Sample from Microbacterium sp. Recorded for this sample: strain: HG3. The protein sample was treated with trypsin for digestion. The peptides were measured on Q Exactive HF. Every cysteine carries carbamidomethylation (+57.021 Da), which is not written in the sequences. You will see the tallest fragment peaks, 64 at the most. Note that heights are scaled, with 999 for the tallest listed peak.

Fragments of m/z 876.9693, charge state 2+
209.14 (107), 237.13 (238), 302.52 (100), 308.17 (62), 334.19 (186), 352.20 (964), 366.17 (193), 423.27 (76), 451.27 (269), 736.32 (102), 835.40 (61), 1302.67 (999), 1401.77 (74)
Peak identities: 209.14 [internal HV-CO], 237.13 [internal HV], 334.19 [b3-H2O], 352.20 [b3], 451.27 [b4], 736.32 [y6], 835.40 [y7], 1302.67 [y12]
Proposed peptide: ITHVPTGIVVSMQNEK (probable)
Modifications: none | Monoisotopic mass: 1751.9240 Da | Explained intensity: 85% | Measured neutral mass: 1751.924 Da | Order not fixed by the main ion series: I1-H3, P5-V9, S11-K16